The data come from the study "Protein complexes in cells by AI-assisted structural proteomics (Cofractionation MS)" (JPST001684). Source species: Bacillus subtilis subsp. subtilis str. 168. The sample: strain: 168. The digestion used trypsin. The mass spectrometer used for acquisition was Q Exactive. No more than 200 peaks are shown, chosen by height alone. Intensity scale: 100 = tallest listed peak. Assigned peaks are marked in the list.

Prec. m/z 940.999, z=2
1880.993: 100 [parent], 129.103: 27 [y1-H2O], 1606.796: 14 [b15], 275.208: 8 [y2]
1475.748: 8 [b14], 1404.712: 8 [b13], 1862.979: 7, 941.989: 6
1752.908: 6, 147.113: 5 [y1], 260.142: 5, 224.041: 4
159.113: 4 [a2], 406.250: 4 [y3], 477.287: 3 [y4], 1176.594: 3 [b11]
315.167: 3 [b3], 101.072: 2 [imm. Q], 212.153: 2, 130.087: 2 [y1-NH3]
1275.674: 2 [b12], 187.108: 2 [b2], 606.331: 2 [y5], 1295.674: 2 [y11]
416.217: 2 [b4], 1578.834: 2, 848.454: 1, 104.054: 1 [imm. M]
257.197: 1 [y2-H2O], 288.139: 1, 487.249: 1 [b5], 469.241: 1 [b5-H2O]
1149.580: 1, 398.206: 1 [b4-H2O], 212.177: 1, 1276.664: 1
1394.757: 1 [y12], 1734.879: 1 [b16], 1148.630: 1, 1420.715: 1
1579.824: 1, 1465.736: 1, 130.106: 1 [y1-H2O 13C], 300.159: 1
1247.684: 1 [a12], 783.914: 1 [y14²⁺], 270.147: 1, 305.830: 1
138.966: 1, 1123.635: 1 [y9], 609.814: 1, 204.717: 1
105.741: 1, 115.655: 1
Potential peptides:
#1 SVQTAVGDRYVVEAMKK | 0.99
PTMs: none; Molecular formula: C81H137N23O26S; Calculated monoisotopic mass: 1879.9826 Da; Protein match: Phosphoglucosamine mutase (glmM, O34824); Neutral mass: 1879.983 Da; Residues the ladder does not order: S1-V2, G7-D8, R9-V11